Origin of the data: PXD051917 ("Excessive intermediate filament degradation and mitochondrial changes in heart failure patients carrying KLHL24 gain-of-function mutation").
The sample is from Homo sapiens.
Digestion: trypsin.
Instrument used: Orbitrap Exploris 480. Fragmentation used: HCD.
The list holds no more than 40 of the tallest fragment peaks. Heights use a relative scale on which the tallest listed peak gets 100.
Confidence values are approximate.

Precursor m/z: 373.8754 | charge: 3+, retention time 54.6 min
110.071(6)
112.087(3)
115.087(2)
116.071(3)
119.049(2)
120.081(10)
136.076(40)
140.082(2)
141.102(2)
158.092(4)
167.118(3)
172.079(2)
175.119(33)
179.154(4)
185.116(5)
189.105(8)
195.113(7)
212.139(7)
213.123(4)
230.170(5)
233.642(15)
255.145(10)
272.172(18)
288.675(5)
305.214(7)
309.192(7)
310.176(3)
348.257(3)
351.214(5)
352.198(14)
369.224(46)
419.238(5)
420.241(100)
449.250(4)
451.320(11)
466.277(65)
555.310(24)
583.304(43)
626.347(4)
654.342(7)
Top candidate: [TMTpro]-DYAPPPR (confidence 99%)
Calculated mass: 1118.6045 Da
Mass error: -0.1 ppm
Explained intensity: 84%
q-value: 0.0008
Observed mass: 1118.604 Da
Residues the ladder does not order: none
What each peak is:
y1: 175.119
y2: 272.172
y3: 369.224
y3^2: 185.116
y4: 466.277
y4^2: 233.642
b1: 420.241
b2: 583.304
b3: 654.342
y1-NH3: 158.092
y2-NH3: 255.145
y3-H2O: 351.214
y3-NH3: 352.198
y4-NH3: 449.250
a2: 555.310
a3: 626.347
int(PP-CO): 167.118
int(PP): 195.113
R-NH3 immonium: 112.087
Y immonium: 136.076
intact tag: 305.214